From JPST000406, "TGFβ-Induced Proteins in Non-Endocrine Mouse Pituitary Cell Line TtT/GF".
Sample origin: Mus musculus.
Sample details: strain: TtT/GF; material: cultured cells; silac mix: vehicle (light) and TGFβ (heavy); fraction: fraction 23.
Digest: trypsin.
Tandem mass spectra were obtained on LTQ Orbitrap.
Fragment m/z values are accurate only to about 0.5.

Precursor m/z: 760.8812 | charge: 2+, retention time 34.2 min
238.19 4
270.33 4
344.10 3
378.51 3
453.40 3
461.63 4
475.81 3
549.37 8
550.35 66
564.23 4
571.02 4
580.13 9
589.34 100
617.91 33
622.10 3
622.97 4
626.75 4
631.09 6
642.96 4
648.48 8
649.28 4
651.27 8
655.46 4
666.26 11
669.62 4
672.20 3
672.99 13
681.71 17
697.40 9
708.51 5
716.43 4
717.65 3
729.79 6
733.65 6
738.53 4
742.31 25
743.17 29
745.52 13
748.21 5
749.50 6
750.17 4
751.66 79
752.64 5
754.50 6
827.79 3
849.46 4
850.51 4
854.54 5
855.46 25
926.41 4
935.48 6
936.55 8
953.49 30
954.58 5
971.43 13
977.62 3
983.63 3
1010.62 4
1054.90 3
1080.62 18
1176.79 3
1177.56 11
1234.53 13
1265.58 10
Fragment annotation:
589.34 y13²⁺
751.66 precursor-H2O²⁺
550.35 y6
617.91 y14²⁺
953.49 b11-H2O
855.46 y9
1080.62 y12
681.71 y15²⁺
971.43 b11
1234.53 y14
672.99 y15-H2O²⁺
666.26 b8
1177.56 y13
1265.58 b15-H2O
697.40 y7
648.48 b8-H2O
754.50 y8
749.50 b9-H2O
926.41 y10
270.33 b3-NH3
238.19 y2
453.40 y5
983.63 y11
344.10 b4
Candidate sequences: {"GTQGPPGATGFPGSAGR(+6)": 0.99}
Modifications: a heavy SILAC label on R17 | Monoisotopic mass: 1519.7475 Da | Precursor mass error: +0.2 ppm | Backbone bonds with an ion: 12 of 16 | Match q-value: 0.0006 | Source protein: Collagen alpha-2(V) chain (Col5a2, Q3U962) | Neutral mass: 1519.748 Da | Residues the ladder does not order: G1-T2, G13-A15, G16-R17